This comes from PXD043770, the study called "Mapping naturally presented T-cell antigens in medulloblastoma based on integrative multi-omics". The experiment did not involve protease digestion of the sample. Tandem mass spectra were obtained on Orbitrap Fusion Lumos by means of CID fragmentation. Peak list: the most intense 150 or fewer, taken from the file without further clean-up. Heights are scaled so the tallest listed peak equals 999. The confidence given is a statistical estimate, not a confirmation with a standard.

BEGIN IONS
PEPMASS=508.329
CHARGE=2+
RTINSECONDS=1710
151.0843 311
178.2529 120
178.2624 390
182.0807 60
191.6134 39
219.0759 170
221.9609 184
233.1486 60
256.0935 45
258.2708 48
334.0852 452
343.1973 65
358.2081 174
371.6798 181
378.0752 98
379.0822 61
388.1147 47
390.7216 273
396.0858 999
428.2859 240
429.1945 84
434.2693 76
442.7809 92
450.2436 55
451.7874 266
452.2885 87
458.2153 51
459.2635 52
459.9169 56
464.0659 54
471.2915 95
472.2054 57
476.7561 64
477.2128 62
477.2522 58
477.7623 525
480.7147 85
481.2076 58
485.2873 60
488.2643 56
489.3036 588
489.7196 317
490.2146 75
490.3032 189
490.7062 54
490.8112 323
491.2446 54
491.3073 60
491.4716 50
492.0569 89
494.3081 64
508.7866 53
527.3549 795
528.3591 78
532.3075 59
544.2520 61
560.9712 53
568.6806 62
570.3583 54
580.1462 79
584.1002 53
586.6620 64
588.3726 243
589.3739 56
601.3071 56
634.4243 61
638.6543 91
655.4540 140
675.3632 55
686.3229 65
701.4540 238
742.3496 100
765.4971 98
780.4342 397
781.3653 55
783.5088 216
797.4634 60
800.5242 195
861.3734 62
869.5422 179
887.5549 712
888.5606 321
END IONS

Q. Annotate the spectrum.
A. 527.3549 = b5 | 887.5549 = y8 | 489.3036 = y4 | 888.5606 = y8 isotope | 588.3726 = y5 | 428.2859 = b4 | 701.4540 = y6 | 783.5088 = b7 | 800.5242 = y7 | 490.3032 = y4 isotope | 869.5422 = y8-H2O | 358.2081 = internal-KQT | 655.4540 = b6 | 765.4971 = b7-H2O | 471.2915 = y4-H2O | 442.7809 = b8^2 | 528.3591 = b5 isotope | 434.2693 = b8-NH3^2 | 343.1973 = y3-H2O | 233.1486 = y2 | 589.3739 = y5 isotope | 570.3583 = y5-H2O

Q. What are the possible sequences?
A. KSVLVKQTI (very high, 99%)

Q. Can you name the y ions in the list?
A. y2, y4, y5, y6, y7 and y8.

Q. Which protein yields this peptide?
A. Poly(U)-binding-splicing factor PUF60 (PUF60, Q9UHX1), residues 80 to 88.

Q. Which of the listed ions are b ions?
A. b4, b5, b6, b7 and b8.

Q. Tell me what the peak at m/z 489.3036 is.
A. mz=489.3036; ion=y4; description=the last 4 residues (KQTI), charge 1+